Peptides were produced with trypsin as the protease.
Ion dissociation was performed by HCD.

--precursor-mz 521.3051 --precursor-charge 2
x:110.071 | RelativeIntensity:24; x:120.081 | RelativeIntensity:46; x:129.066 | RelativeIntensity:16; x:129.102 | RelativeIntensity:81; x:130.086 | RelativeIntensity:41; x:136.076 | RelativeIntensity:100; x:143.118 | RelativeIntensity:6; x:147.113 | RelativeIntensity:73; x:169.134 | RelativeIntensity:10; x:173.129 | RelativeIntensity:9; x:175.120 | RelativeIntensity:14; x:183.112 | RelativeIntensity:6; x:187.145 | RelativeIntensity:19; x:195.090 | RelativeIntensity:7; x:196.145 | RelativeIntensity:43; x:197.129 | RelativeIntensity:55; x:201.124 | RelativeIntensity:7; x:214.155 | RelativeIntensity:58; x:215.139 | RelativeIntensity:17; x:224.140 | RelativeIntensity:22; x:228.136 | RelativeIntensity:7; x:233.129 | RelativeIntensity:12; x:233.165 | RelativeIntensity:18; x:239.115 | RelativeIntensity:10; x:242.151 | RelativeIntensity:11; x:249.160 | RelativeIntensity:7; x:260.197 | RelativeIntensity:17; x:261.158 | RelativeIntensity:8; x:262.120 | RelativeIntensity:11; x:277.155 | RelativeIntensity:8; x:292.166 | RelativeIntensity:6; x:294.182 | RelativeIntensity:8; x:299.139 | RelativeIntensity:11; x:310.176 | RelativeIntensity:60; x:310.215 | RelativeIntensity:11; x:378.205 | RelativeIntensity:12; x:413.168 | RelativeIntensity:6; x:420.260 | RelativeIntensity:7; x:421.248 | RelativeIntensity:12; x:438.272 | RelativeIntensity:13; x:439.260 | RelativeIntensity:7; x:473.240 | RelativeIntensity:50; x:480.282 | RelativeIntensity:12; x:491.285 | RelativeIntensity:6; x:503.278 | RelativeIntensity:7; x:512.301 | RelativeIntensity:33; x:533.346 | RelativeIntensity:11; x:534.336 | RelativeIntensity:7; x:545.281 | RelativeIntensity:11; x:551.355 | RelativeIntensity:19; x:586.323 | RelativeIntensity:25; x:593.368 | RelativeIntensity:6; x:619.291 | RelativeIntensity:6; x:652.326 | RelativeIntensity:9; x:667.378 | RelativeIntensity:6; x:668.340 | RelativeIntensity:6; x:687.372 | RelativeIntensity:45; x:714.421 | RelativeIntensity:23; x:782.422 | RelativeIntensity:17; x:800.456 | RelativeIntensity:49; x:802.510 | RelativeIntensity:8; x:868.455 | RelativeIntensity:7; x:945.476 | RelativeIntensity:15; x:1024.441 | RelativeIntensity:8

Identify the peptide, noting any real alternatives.
#1 QILTIYYK (high)

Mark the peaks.
ion	m/z
y1-H2O+	129.102
y1-NH3+	130.086
Y immonium	136.076
y1+	147.113
internal LT-CO	187.145
internal LT-H2O	197.129
a2+	214.155
internal LT	215.139
b2-H2O+	224.140
b2+	242.151
internal IY-CO	249.160
internal IY	277.155
y2-H2O+	292.166
y2+	310.176
internal TIY	378.205
b4-H2O+	438.272
b4-NH3+	439.260
y3+	473.240
internal LTIY	491.285
prec-H2O++	512.301
b5-H2O+	551.355
y4+	586.323
y5+	687.372
b6-H2O+	714.421
y6+	800.456

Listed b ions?
b2.

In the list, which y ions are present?
y1, y2, y3, y4, y5 and y6.

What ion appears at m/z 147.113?
The peak at m/z 147.113 is assigned to y1+, which represents the last residue (K), charge 1+.